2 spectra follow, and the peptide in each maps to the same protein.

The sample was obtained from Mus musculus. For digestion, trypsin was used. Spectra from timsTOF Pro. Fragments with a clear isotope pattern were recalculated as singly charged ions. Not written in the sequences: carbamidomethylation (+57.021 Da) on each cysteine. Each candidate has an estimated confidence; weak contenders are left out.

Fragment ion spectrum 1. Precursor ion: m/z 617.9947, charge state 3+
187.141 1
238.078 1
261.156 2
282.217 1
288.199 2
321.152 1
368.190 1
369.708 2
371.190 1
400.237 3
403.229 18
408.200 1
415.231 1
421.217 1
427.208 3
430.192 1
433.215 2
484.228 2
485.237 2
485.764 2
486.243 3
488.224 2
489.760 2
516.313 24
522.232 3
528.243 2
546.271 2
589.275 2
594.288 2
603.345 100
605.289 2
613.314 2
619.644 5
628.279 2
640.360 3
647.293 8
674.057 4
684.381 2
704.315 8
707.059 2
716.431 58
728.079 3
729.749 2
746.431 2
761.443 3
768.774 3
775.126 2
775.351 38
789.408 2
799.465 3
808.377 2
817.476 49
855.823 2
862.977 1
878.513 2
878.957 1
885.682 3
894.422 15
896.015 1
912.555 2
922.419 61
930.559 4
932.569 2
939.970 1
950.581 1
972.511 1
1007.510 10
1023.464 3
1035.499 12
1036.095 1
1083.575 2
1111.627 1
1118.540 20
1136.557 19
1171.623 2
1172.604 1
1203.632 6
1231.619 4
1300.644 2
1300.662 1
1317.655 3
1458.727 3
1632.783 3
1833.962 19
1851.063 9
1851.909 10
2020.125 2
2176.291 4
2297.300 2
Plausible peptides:
1. FAAHGYGAFLTLSILDR: very high, 99%
Ion assignments: 400.24 y7-H2O²⁺; 403.23 y3; 427.21 b4; 484.23 b5; 516.31 y4; 603.35 y5; 647.29 b6; 704.32 b7; 716.43 y6; 775.35 b8; 799.47 y7-H2O; 817.48 y7; 894.42 a9; 912.56 y8-H2O; 922.42 b9; 930.56 y8; 1007.51 a10; 1035.50 b10; 1118.54 b11-H2O; 1136.56 b11; 1231.62 b12-H2O

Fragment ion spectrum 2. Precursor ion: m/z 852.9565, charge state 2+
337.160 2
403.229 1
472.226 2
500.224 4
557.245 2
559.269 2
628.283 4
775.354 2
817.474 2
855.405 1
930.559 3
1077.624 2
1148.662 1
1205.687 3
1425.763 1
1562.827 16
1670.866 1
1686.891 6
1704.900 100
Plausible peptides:
1. AAHGYGAFLTLSILDR: very high, 99%
Ion assignments: 337.16 b4; 403.23 y3; 472.23 a5; 500.22 b5; 557.25 b6; 628.28 b7; 775.35 b8; 817.47 y7; 930.56 y8; 1077.62 y9; 1148.66 y10; 1205.69 y11; 1425.76 y13; 1562.83 y14; 1704.90 precursor

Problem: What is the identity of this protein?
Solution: Proteasome subunit beta type-2 (Psmb2, Q9R1P3).

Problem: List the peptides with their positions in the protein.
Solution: FAAHGYGAFLTLSILDR (129-145), AAHGYGAFLTLSILDR (130-145).

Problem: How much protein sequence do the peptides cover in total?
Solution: Sequence coverage is 8% (17 of 201 residues).